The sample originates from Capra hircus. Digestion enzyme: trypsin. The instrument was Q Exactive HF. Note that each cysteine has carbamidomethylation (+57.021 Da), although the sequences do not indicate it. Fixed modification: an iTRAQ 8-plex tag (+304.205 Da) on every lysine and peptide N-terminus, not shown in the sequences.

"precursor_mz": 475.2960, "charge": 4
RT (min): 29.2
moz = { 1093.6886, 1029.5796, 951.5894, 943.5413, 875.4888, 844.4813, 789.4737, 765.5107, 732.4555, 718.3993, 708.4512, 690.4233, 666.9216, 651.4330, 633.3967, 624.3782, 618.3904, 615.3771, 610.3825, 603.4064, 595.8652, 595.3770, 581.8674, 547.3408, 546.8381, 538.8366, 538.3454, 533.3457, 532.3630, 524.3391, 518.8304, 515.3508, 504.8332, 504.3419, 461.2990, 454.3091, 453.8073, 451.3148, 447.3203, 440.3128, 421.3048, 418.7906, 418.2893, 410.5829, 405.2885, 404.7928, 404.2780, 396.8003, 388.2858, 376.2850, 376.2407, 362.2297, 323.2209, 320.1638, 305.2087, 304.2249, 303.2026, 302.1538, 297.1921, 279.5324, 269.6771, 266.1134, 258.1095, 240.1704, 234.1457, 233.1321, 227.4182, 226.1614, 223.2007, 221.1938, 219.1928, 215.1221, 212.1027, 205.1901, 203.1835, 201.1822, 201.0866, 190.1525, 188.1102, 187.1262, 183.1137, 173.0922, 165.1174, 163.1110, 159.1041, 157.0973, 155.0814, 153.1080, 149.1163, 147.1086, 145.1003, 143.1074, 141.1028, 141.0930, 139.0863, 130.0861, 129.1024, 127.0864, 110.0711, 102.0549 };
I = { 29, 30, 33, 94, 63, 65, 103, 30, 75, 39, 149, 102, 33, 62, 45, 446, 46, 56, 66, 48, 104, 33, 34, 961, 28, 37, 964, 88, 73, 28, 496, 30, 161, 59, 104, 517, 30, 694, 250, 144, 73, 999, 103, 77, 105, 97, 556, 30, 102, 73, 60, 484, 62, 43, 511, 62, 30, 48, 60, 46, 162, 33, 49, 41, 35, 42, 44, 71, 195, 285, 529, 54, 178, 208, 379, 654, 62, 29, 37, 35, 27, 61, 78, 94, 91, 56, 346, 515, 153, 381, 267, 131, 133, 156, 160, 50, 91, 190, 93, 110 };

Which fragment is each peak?
451.3148 -> y1, 226.1614 -> y1(2+), 538.3454 -> y2, 269.6771 -> y2(2+), 651.4330 -> y3, 708.4512 -> y4, 404.2780 -> b1, 418.7906 -> b2(2+), 454.3091 -> b3(2+), 518.8304 -> b4(2+), 547.3408 -> b5(2+), 595.8652 -> b6(2+), 624.3782 -> b7(2+), 615.3771 -> b7-H2O(2+), 376.2850 -> a1, 633.3967 -> prec(3+), 212.1027 -> internal-GPG, 102.0549 -> Imm-E, 305.2087 -> cleaved tag

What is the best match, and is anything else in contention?
VKAEGPGLSK - 0.90